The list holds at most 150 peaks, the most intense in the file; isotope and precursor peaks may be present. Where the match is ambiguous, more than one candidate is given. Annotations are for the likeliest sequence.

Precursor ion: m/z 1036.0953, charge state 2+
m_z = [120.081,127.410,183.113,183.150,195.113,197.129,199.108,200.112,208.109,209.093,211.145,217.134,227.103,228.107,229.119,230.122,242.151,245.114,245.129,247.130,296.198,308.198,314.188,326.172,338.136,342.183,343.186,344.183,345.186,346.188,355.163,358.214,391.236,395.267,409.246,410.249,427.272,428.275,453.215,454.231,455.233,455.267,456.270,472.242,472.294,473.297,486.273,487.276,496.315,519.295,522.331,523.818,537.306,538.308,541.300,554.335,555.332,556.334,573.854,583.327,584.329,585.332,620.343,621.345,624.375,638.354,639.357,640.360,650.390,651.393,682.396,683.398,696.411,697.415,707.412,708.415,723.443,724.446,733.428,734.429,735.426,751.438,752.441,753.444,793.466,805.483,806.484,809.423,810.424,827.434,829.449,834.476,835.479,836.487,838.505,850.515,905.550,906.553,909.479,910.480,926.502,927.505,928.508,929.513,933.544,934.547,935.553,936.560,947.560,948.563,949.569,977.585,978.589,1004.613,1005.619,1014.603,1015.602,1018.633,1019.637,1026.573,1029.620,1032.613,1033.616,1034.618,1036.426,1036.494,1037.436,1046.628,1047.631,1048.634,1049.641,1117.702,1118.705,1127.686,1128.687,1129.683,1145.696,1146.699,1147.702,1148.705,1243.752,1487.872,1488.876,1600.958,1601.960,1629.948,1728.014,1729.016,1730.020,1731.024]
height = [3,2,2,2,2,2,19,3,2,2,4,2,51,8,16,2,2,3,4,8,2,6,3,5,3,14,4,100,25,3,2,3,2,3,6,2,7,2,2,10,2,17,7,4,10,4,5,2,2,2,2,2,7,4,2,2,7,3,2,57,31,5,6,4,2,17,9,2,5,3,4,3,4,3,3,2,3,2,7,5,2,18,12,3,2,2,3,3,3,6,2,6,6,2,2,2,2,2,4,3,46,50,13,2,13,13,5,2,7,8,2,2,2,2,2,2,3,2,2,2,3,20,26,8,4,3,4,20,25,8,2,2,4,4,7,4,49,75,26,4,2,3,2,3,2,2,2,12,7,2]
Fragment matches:
ion	m/z
y(2) +EV	247.130
y(3) +P	344.183
y(4) +Q	472.242
y(7) +PFL	829.449
y(8) +P	926.502
b(2) +IP	211.145
b(3) +P	308.198
b(5) +LT	522.331
b(6) +Q	650.390
b(7) +T	751.438
b(9) +PV	947.560
b(10) +V	1046.628
b(11) +V	1145.696
b(16)	1728.014
y(2)-H2O	229.119
y(3)-H2O	326.172
y(4)-H2O	454.231
y(8)-NH3	909.479
b(7)-H2O	733.428
b(11)-H2O	1127.686
a(2)	183.150
a(7)	723.443
a(10)	1018.633
a(11)	1117.702
PVV internal	296.198
PPF internal	342.183
QPE internal	355.163
PFL internal	358.214
PVVV internal	395.267
PPLT internal	409.246
PPFL internal	455.267
PFLQ internal	486.273
PPLTQ internal	537.306
PLTQT internal	541.300
PPFLQ internal	583.327
PPLTQT internal	638.354
imm. F	120.081
y(2)-H2O isotope	230.122
PPF internal isotope	343.186
y(3) isotope	345.186
y(3) 2nd isotope	346.188
PPLT internal isotope	410.249
y(4)-H2O isotope	455.233
PPFL internal isotope	456.270
PFLQ internal isotope	487.276
PPLTQ internal isotope	538.308
PPFLQ internal isotope	584.329
PPFLQ internal 2nd isotope	585.332
PPLTQT internal isotope	639.357
PPLTQT internal 2nd isotope	640.360
b(6) isotope	651.393
a(7) isotope	724.446
b(7)-H2O isotope	734.429
b(7)-H2O 2nd isotope	735.426
b(7) isotope	752.441
b(7) 2nd isotope	753.444
y(8)-NH3 isotope	910.480
y(8) isotope	927.505
y(8) 2nd isotope	928.508
y(8) 3rd isotope	929.513
b(9) isotope	948.563
b(9) 2nd isotope	949.569
a(10) isotope	1019.637
b(10) isotope	1047.631
b(10) 2nd isotope	1048.634
b(10) 3rd isotope	1049.641
Candidate sequences: {"IPPLTQTPVVVPPFLQPEV": "95%"}
Modified residues: none; Precursor error: -0.2 ppm; Bonds covered: 12 of 18; From protein: Beta-casein (CSN2, P02666); Observed mass: 2070.176 Da; Order not shown by the fragments: I1-P2, L4-T5, P8-V9, P13-L15, E18-V19

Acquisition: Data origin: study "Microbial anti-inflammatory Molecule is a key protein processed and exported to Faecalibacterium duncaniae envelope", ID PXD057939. Sample from Faecalibacterium duncaniae. Conditions of this sample: strain: A2-165; medium: BHIS-GAC (brain heart infusion, yeast extract, glucose, acetate, cysteine); material: culture supernatant; extract: Oasis HLB solid-phase extraction, 10 kDa filtrate (peptides); time: 25 h (late stationary phase). The analysis was done without digesting the sample with a protease. MS instrument: Orbitrap Fusion Lumos | fragmentation: HCD.